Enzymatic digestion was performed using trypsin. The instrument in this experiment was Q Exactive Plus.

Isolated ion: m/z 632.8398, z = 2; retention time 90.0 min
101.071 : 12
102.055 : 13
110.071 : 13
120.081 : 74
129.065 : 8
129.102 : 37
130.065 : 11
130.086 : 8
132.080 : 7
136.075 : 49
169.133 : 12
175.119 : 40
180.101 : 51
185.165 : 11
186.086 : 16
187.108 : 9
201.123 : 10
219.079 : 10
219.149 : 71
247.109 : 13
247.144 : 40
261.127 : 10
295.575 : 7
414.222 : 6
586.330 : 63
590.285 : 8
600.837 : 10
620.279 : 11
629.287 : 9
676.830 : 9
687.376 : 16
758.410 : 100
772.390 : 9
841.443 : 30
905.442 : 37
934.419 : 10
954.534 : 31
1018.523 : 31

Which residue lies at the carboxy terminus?
It is arginine (R).

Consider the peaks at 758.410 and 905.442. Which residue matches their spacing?
Taking the difference yields 147.032, in agreement with methionine (M) with oxidation, residue mass 147.035.

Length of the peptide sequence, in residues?
Residue count: 11.

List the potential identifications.
FVLM(+15.99)ATPNLSR [confident, 99%]

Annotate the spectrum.
175.119 y1+; 586.330 y5+; 687.376 y6+; 758.410 y7+; 905.442 y8+; 1018.523 y9+; 247.144 b2+; 954.534 y9-CH4SO+; 219.149 a2+; 600.837 parent-CH4SO++; 201.123 internal LS; 219.079 internal M(+15.99)A; 261.127 internal LM(+15.99); 120.081 imm F

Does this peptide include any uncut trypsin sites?
Count: 0.

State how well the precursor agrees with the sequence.
The calculated m/z comes out at 632.8395, for an error of +0.4 ppm.